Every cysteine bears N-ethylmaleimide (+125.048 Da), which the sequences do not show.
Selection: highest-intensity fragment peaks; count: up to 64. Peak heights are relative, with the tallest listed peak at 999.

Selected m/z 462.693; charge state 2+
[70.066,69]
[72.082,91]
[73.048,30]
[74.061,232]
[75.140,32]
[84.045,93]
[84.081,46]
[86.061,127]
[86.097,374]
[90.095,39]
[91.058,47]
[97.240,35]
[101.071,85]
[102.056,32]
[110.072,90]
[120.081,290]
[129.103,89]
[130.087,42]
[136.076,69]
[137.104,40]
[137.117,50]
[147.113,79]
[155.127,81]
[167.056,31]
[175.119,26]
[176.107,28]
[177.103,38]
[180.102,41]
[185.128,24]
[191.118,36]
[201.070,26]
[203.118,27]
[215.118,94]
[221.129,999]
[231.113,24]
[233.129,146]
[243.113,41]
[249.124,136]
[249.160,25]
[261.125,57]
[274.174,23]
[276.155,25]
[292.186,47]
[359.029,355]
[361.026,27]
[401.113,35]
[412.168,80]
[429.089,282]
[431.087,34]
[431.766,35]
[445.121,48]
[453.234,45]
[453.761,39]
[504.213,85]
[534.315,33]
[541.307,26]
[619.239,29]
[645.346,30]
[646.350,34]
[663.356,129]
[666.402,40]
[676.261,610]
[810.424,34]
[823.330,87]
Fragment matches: 147.113 is y1 | 276.155 is y2 | 504.213 is y3 | 619.239 is y4 | 676.261 is y5 | 823.330 is y6 | 412.168 is y6^2 | 249.124 is b2 | 129.103 is y1-H2O | 130.087 is y1-NH3 | 231.113 is b2-H2O | 74.061 is a1 | 221.129 is a2 | 401.113 is internal GDC | 84.045 is Imm-E-H2O | 84.081 is Imm-K-NH3 | 102.056 is Imm-E | 120.081 is Imm-F
Ranking:
1. TFGDCEK: firm
PTMs: only the fixed ones; Intensity explained: 49%; Bond coverage: 6 of 6; Measured neutral mass: 923.371 Da

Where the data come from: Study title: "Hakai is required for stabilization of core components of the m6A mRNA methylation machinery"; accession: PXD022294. The sample was sourced from Drosophila melanogaster. Experimental condition: strain: S2R+; material: cells; silac mix: Hakai knockdown (heavy) vs lacZ control knockdown (light), forward. Protein digestion was performed with trypsin. Instrument: Q Exactive Plus; fragmentation: HCD.